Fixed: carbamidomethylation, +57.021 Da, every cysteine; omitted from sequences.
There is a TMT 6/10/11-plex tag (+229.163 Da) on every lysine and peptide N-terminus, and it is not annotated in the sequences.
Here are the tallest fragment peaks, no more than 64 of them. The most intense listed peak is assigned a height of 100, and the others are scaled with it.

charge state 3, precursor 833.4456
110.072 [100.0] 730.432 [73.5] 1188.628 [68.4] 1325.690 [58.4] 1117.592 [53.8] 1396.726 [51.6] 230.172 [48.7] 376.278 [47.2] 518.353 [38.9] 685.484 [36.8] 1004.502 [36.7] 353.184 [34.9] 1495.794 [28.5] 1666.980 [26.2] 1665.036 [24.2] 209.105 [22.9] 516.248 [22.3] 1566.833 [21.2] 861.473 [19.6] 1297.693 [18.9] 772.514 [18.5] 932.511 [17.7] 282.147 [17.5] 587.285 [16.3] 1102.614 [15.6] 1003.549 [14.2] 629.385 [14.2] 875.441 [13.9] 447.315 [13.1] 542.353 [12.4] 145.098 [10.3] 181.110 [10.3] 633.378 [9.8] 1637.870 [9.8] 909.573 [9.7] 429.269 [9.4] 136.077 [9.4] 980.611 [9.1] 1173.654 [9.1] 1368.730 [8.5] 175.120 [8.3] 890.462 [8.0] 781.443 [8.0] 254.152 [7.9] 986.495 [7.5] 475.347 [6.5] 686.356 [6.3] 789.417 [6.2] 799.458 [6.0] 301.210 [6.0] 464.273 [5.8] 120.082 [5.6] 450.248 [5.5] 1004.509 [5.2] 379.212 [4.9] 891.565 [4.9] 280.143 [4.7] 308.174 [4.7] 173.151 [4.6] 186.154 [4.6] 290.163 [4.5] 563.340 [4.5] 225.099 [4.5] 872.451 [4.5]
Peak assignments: 376.278 y1 +K, 447.315 y2 +A, 518.353 y3 +A, 633.378 y4 +D, 730.432 y5 +P, 861.473 y6 +M, 932.511 y7 +A, 1003.549 y8 +A, 1102.614 y9 +V, 1173.654 y10 +A, 301.210 b1 +A, 429.269 b2 +Q, 542.353 b3 +L, 629.385 b4 +S, 789.417 b5 +C, 890.462 b6 +T, 1004.502 b7 +N, 1117.592 b8 +L, 1188.628 b9 +A, 1325.690 b10 +H, 1396.726 b11 +A, 1495.794 b12 +V, 1566.833 b13 +A, 1637.870 b14 +A, 872.451 b6-H2O, 986.495 b7-H2O, 1297.693 a10, 1368.730 a11, 181.110 int(AH-CO), 209.105 int(AH), 280.143 int(AHA), 308.174 int(HAV), 379.212 int(AHAV), 110.072 imm. H, 230.172 intact tag
Potential peptides:
- AQLSCTNLAHAVAAMPDAAK | 99%
Calculated mass: 2497.3187 Da
Precursor mass error: -1.5 ppm
Backbone bonds with an ion: 19 of 19
Order not fixed by the main ion series: none

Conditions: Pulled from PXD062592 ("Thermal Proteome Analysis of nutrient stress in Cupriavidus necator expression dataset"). Material from Cupriavidus necator H16 was analysed. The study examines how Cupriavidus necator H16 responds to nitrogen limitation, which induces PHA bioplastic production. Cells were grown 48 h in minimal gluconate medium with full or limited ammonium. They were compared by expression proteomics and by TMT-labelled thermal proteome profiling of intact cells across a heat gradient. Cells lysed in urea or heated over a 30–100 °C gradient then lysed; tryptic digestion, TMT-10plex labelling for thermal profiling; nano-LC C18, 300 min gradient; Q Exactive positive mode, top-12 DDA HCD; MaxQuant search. Sample details: strain: H16; material: cells. Proteins were subjected to digestion with trypsin. The instrument used was Q Exactive. Note that fragments of known charge are reported as if singly charged.